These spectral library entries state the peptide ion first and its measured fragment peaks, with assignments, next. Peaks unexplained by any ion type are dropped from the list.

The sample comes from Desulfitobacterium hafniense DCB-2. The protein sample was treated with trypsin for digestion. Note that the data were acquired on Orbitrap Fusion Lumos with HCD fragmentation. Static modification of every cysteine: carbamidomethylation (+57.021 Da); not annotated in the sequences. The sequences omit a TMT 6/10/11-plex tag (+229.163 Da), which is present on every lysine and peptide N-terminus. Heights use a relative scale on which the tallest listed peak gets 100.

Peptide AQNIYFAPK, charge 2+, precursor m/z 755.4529
1209.6938;3 [y8] 1081.6335;3 [y7] 1037.5709;28 [b7] 1020.5446;2 [b7-NH3] 1009.5754;5 [a7]
967.5929;3 [y6] 966.5328;39 [b6] 949.5057;4 [b6-NH3] 938.5381;15 [a6] 854.5052;19 [y5]
819.4637;51 [b5] 802.4367;3 [b5-NH3] 791.4686;11 [a5] 746.9390;5 [parent-NH3^2] 691.4405;15 [y4]
656.3994;46 [b4] 628.4039;32 [a4] 544.3710;23 [y3] 543.3142;62 [b3] 526.3600;2 [y3-H2O]
526.2875;2 [b3-NH3] 515.3189;17 [a3] 473.3331;100 [y2] 429.2703;29 [b2] 401.2748;10 [a2]
391.2012;3 [NIY internal] 376.2795;21 [y1] 356.1962;4 [QNI internal] 311.1416;2 [YF internal] 301.2101;27 [b1]
283.1466;3 [YF-CO internal] 273.2148;17 [a1] 243.1109;5 [QN internal] 230.1722;65 [whole tag] 228.1364;3 [NI internal]
200.1410;3 [NI-CO internal] 136.0769;6 [imm Y] 120.0818;3 [imm F]
Certainty: 99%

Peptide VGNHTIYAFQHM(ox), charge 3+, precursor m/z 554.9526
812.3453;4 [y6] 748.3472;6 [y6-CH4SO] 738.4175;3 [b5] 637.3671;8 [b4] 609.3721;7 [a4]
585.2821;3 [y5-CH4SO] 543.3050;4 [b8^2] 534.3008;8 [b8-H2O^2] 507.7867;11 [b7^2] 500.3075;66 [b3]
498.7810;5 [b7-H2O^2] 472.3124;13 [a3] 426.2542;6 [b6^2] 417.2485;11 [b6-H2O^2] 414.1470;3 [y3-NH3]
413.1635;3 [y3-H2O] 386.2638;7 [b2] 382.1796;3 [YAF internal] 369.7118;30 [b5^2] 361.1968;5 [b5-NH3^2]
360.7064;36 [b5-H2O^2] 329.2413;6 [b1] 319.1874;28 [b4^2] 310.6740;8 [b4-NH3^2] 303.1147;20 [y2]
301.2462;3 [a1] 285.1041;5 [y2-H2O] 277.1568;3 [IY internal] 239.1158;25 [y2-CH4SO] 235.1094;3 [YA internal]
230.1720;11 [whole tag] 166.0546;9 [y1] 136.0769;8 [imm Y] 120.0818;11 [imm F] 110.0722;100 [imm H]
101.0718;3 [imm Q]
Certainty: 95%

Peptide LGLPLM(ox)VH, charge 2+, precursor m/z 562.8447
870.5385;7 [b6] 806.5421;22 [b6-CH4SO] 723.5035;37 [b5] 695.5098;12 [a5] 610.4199;8 [b4]
513.3654;77 [b3] 485.3692;17 [a3] 400.2800;26 [b2] 358.1837;9 [PLM(ox) internal] 343.2577;14 [b1]
255.1474;11 [y2] 230.1725;14 [whole tag] 156.0783;100 [y1] 110.0723;41 [imm H]
Certainty: 99%

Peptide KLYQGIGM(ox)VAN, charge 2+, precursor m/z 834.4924
1301.8083;6 [b8-CH4SO] 1218.7704;14 [b7] 1161.7495;8 [b6] 1133.7543;10 [a6] 1048.6649;20 [b5]
1020.6690;2 [a5] 991.6428;14 [b4] 963.6479;4 [a4] 863.5835;10 [b3] 802.4892;2 [parent-CH4SO^2]
732.9427;3 [b9^2] 700.5187;9 [b2] 683.4084;23 [b8^2] 672.5237;3 [a2] 609.8900;100 [b7^2]
601.3766;4 [b7-NH3^2] 587.4336;16 [b1] 581.3790;27 [b6^2] 559.4388;4 [a1] 524.8366;48 [b5^2]
375.1731;2 [GIGM(ox) internal] 318.1512;2 [IGM(ox) internal] 304.1353;4 [GM(ox)V internal] 230.1723;10 [whole tag] 205.0660;7 [GM(ox) internal]
204.0997;5 [y2] 187.0730;3 [y2-NH3] 171.1144;3 [GI internal] 143.1192;2 [GI-CO internal] 133.0620;7 [y1]
Certainty: 99%